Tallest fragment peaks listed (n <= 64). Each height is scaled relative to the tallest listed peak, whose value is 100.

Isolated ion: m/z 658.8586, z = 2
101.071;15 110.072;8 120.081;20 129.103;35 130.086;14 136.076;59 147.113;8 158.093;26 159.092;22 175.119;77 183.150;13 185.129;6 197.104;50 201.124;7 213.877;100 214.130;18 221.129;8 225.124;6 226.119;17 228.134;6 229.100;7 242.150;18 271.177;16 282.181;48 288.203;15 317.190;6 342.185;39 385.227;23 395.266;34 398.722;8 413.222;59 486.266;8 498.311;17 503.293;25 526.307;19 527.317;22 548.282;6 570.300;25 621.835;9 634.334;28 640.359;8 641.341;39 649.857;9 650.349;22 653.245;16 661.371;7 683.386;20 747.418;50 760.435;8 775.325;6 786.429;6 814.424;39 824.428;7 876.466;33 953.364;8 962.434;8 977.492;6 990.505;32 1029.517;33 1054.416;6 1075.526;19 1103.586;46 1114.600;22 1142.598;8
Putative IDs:
#1 GRLNELMSQIR	0.99
PTMs: none | Chemical formula: C54H97N19O17S | Calculated mass: 1315.7031 Da | Error: -0.3 ppm | Intensity explained: 47% | Bond coverage: 8 of 10 | Order not fixed by the main ion series: G1-R2, S8-Q9
Explained peaks: 101.07 [Imm-Q] | 158.09 [y1-NH3] | 175.12 [y1] | 197.10 [b2-NH3] | 214.13 [b2] | 228.13 [int(LN)] | 242.15 [int(QI)] | 271.18 [y2-NH3] | 288.20 [y2] | 486.27 [y4-NH3] | 503.29 [y4] | 570.30 [b5] | 621.84 [y10-NH3++] | 634.33 [y5] | 649.86 [parent-H2O++] | 650.35 [parent-NH3++] | 683.39 [b6] | 747.42 [y6] | 786.43 [a7] | 814.42 [b7] | 876.47 [y7] | 990.51 [y8] | 1029.52 [b9] | 1103.59 [y9] | 1114.60 [a10] | 1142.60 [b10]

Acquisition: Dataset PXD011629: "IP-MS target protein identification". Sample details: material: SDS-PAGE gel band of immunoprecipitate; treatment: immunoprecipitation with monoclonal antibody; extract: antibody pull-down, in-gel digest. Proteins were proteolysed with trypsin. Acquired with HCD fragmentation.